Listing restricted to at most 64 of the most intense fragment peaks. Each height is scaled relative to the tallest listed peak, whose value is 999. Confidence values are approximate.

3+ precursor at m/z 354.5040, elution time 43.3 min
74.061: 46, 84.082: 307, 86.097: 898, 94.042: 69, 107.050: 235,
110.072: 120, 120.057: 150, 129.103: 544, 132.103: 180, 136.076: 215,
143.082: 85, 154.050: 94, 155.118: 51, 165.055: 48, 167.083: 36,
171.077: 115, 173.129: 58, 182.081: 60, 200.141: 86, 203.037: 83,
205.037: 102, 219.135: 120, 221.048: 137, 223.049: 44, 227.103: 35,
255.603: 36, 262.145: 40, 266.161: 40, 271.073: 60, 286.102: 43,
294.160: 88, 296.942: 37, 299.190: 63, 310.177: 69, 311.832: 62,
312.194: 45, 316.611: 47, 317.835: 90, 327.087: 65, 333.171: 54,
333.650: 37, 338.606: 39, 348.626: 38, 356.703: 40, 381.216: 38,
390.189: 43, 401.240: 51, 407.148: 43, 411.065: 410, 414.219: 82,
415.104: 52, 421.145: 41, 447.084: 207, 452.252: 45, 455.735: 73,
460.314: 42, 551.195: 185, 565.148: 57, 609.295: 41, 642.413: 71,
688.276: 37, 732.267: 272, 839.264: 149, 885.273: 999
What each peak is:
mz,ion
84.08,Imm-K-NH3
86.10,Imm-L/I
110.07,Imm-H
132.10,y1
171.08,b2-CH4SO
219.14,y2
286.10,b3-CH4SO
299.19,y5++
333.17,precursor-CH4SO+++
356.70,y6++
414.22,y7++
460.31,y4
Candidate peptides: {"SM[Oxidation]DDHKLSL": "99%"}
Mods: oxidation on M2
Chemical formula: C43H72N12O17S
Theoretical neutral mass: 1060.4859 Da
Share of listed intensity explained: 26%
Bond coverage: 6 of 8
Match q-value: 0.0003
From protein: Sodium/potassium-transporting ATPase subunit alpha-1 (ATP1A1, P05023)
Position in protein: 40-48
Measured neutral mass: 1060.490 Da
Residues the ladder does not order: S1-M2, K6-L7

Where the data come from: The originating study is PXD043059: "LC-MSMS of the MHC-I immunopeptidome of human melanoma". Material from Homo sapiens was analysed. Conditions of this sample: extract: MHC class I immunoprecipitated peptides. Note that the peptides were measured with no protease digestion. The mass spectrometer was orbitrap.